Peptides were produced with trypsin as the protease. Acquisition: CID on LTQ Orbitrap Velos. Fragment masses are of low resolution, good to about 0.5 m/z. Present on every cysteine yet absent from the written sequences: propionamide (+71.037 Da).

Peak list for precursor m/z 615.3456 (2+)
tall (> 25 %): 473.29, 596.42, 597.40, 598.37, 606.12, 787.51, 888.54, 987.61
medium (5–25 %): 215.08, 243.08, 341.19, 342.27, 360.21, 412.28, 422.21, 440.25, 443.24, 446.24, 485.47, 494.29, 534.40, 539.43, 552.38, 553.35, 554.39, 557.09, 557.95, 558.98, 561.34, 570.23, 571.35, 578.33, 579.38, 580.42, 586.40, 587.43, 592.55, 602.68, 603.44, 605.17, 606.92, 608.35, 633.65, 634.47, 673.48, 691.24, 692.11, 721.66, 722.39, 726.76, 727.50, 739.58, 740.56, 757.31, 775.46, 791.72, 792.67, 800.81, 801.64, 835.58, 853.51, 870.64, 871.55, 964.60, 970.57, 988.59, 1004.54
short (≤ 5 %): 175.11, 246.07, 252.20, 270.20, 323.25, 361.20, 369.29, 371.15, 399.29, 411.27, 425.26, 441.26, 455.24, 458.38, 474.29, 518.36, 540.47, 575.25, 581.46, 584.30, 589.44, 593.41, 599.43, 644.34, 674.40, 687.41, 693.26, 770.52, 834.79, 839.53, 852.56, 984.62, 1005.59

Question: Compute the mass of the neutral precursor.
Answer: 1228.677 Da, i.e. (m/z − 1.00728) × 2.

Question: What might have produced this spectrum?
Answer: IEVTNSILNAR
Confidence in the match: almost certain, 99%

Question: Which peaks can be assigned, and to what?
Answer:
m/z 987.61: y9
m/z 606.12: prec-H2O++
m/z 888.54: y8
m/z 473.29: y4
m/z 787.51: y7
m/z 243.08: b2
m/z 673.48: y6
m/z 586.40: y5
m/z 360.21: y3
m/z 494.29: y9++
m/z 757.31: b7
m/z 970.57: y9-NH3
m/z 853.51: b8-NH3
m/z 215.08: a2
m/z 443.24: b4
m/z 587.43: y5 13C
m/z 988.59: y9 13C
m/z 770.52: y7-NH3
m/z 852.56: b8-H2O
m/z 984.62: b9
m/z 361.20: y3 13C
m/z 644.34: b6
m/z 425.26: b4-H2O
m/z 474.29: y4 13C
m/z 674.40: y6 13C
m/z 175.11: y1

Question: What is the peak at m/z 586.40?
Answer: The annotation at m/z 586.40 is y5, which stands for the last 5 residues (ILNAR), charge 1+.

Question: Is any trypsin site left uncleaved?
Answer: Zero missed sites.